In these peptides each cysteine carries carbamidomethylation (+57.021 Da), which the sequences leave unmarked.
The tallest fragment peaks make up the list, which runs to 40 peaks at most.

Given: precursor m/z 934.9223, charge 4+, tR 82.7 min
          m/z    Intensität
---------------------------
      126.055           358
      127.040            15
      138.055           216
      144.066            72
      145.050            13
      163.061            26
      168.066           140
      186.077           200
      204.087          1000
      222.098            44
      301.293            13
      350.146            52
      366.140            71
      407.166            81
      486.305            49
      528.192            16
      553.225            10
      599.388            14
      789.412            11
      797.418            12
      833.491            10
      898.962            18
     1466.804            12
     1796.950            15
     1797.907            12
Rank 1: M(ox)IENGSLSFLPTLR plus an N-glycan near 2143 Da; its composition is open 90%
Precursor neutral mass: 3735.660 Da
Identified fragments:
y4	486.31
y5 +L	599.39
y7 +SF	833.49
HexNAc fragment	138.06
HexNAc fragment	144.07
HexNAc-2H2O	168.07
HexNAc-H2O	186.08
HexNAc	204.09
HexHexNAc	366.14
Hex2HexNAc	528.19
Y0^2+	797.42
Y1^2+	898.96

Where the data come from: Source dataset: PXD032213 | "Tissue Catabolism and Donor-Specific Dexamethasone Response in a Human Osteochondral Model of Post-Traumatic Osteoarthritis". Sample source (organism): Homo sapiens. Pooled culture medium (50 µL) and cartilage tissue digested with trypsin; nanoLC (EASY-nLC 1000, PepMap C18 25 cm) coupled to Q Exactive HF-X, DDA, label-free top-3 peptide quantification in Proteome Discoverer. Experimental condition: material: articular cartilage; clinical group: normal (Collins grade 0-1); treatment: no treatment; time: 21 days culture; medium: low-glucose phenol red-free DMEM. Digest: trypsin. Note that the data were acquired on Q Exactive HF-X with HCD fragmentation.